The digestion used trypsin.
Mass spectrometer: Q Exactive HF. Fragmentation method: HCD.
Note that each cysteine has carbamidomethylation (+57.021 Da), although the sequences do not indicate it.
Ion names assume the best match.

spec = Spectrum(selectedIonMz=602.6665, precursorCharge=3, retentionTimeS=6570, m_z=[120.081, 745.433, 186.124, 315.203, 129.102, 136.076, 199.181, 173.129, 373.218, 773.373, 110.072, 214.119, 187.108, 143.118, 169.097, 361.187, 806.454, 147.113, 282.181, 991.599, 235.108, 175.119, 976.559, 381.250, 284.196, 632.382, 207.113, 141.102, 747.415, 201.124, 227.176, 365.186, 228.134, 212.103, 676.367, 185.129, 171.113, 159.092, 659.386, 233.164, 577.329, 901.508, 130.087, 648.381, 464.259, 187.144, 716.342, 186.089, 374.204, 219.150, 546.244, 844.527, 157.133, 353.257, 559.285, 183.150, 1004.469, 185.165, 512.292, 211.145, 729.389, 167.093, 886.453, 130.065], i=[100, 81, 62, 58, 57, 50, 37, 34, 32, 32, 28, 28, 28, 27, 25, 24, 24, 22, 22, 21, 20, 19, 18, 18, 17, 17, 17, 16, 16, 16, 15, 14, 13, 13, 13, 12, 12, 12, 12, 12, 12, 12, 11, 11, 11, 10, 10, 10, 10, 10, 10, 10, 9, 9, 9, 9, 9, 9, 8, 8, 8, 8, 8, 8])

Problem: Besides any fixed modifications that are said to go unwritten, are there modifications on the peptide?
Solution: None.

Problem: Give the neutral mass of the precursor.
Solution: Take the m/z, subtract 1.00728, multiply what remains by 3, and you get 1804.978 Da.

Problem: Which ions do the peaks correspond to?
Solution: y1 at 147.113, y3 at 365.186, y4 at 464.259, y5 at 577.329, y6 at 648.381, y7 at 745.433, y7(2+) at 373.218, y9 at 901.508, b2 at 235.108, b7 at 676.367, b8 at 747.415, y1-H2O at 129.102, y1-NH3 at 130.087, b6-H2O at 559.285, b8-H2O at 729.389, a2 at 207.113, internal PAL at 282.181, internal VPAL at 381.250, internal PALVM at 512.292, immonium Y at 136.076

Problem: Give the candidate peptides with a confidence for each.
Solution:
  YALASAVAASGVPALVMSK (prob. 0.99)
Apparently also in the isolation window: LLGIFSLGVQR, charge 2, m/z 601.87; its peaks: y1 at 175.119, b2 at 227.176, b3 at 284.196, y6 at 659.386, y7 at 806.454, y9 at 976.559